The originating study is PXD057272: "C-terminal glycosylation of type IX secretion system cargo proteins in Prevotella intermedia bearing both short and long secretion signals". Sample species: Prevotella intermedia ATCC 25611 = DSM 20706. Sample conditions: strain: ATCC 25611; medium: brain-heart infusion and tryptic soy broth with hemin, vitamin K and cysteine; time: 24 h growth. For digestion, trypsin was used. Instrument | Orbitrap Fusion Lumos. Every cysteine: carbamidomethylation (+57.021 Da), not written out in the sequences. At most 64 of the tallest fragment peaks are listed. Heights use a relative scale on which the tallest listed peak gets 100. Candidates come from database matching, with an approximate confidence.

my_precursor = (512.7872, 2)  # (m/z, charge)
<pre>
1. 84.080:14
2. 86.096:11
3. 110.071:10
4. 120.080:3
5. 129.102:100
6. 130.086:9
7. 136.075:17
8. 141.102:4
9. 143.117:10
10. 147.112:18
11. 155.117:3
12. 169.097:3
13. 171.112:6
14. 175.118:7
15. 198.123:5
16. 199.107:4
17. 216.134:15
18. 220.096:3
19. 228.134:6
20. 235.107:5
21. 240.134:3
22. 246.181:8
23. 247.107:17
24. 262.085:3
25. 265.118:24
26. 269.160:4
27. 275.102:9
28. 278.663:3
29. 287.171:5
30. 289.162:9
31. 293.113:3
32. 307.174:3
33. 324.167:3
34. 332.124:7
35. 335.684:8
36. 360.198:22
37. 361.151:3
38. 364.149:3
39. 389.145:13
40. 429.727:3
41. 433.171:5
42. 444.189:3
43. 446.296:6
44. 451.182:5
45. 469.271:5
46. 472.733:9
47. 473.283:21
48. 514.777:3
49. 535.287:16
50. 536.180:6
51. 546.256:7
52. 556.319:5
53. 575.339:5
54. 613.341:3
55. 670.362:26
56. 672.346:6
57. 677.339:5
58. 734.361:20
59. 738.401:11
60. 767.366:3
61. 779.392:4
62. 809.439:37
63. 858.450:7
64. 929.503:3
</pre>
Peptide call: SKAYESIVK
Estimated probability: 0.99
Modifications: none | Elemental formula: C46H77N11O15 | Calculated mass: 1023.5601 Da | Precursor error: -0.2 ppm | Bond coverage: 7 of 8 | From protein: DNA-directed RNA polymerase subunit beta (rpoB, A0A2D3LHQ5) | Position in protein: 1231-1239 | Taxon: Prevotella intermedia | Measured neutral mass: 1023.560 Da | Residues the ladder does not order: S6-I7
Annotation:
<pre>
1. 84.080:14 <Imm-K-NH3>
2. 86.096:11 <Imm-L/I>
3. 110.071:10 <unknown>
4. 120.080:3 <unknown>
5. 129.102:100 <y1-H2O>
6. 130.086:9 <y1-NH3>
7. 136.075:17 <Imm-Y>
8. 141.102:4 <unknown>
9. 143.117:10 <unknown>
10. 147.112:18 <y1>
11. 155.117:3 <unknown>
12. 169.097:3 <unknown>
13. 171.112:6 <unknown>
14. 175.118:7 <unknown>
15. 198.123:5 <b2-H2O>
16. 199.107:4 <b2-NH3>
17. 216.134:15 <b2>
18. 220.096:3 <unknown>
19. 228.134:6 <unknown>
20. 235.107:5 <unknown>
21. 240.134:3 <unknown>
22. 246.181:8 <y2>
23. 247.107:17 <unknown>
24. 262.085:3 <unknown>
25. 265.118:24 <unknown>
26. 269.160:4 <b3-H2O>
27. 275.102:9 <unknown>
28. 278.663:3 <unknown>
29. 287.171:5 <b3>
30. 289.162:9 <unknown>
31. 293.113:3 <unknown>
32. 307.174:3 <unknown>
33. 324.167:3 <unknown>
34. 332.124:7 <unknown>
35. 335.684:8 <unknown>
36. 360.198:22 <unknown>
37. 361.151:3 <unknown>
38. 364.149:3 <AYE internal>
39. 389.145:13 <unknown>
40. 429.727:3 <unknown>
41. 433.171:5 <unknown>
42. 444.189:3 <unknown>
43. 446.296:6 <y4>
44. 451.182:5 <AYES internal>
45. 469.271:5 <y8++>
46. 472.733:9 <unknown>
47. 473.283:21 <unknown>
48. 514.777:3 <unknown>
49. 535.287:16 <unknown>
50. 536.180:6 <unknown>
51. 546.256:7 <unknown>
52. 556.319:5 <unknown>
53. 575.339:5 <y5>
54. 613.341:3 <unknown>
55. 670.362:26 <unknown>
56. 672.346:6 <unknown>
57. 677.339:5 <unknown>
58. 734.361:20 <unknown>
59. 738.401:11 <y6>
60. 767.366:3 <unknown>
61. 779.392:4 <b7>
62. 809.439:37 <y7>
63. 858.450:7 <unknown>
64. 929.503:3 <unknown>
</pre>
Another precursor seems to contribute: EYGGM[Oxidation]LANR, 2+, precursor 513.74. Ions: 175.12 -> y1; 289.16 -> y2; 293.11 -> b2; 360.20 -> y3; 473.28 -> y4; 677.34 -> y6; 734.36 -> y7